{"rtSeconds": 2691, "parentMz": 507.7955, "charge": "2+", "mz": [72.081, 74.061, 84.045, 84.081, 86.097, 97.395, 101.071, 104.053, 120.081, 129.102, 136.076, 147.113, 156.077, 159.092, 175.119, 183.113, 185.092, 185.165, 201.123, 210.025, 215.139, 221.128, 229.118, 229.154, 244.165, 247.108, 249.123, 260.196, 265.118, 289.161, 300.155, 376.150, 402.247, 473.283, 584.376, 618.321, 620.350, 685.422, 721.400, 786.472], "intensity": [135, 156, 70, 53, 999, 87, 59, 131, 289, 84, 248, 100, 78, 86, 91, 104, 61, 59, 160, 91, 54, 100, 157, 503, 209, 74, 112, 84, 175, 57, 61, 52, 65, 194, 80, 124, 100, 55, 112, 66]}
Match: LDTTIQVPK [firm, 99%]
Modifications: none | Matched intensity: 43% | Bonds covered: 5 of 8 | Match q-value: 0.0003 | Source protein: alpha-amylase (PLOB_00041997, A0ABN8PDQ1) | Protein positions: 218-226 | Organism: Porites lobata | Observed mass: 1013.576 Da | Order not shown by the fragments: L1-D2, I5-V7
Marked peaks: 72.081 = imm V; 74.061 = imm T; 84.045 = imm Q-NH3; 84.081 = imm K-NH3; 86.097 = imm L/I; 101.071 = imm Q; 129.102 = y1-H2O; 147.113 = y1; 201.123 = a2; 229.118 = b2; 244.165 = y2; 584.376 = y5; 685.422 = y6; 786.472 = y7

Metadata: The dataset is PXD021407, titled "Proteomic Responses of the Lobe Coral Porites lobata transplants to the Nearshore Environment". Organism(s): Porites lobata. Peptides were produced with trypsin as the protease. Spectra were recorded on Q Exactive using HCD fragmentation.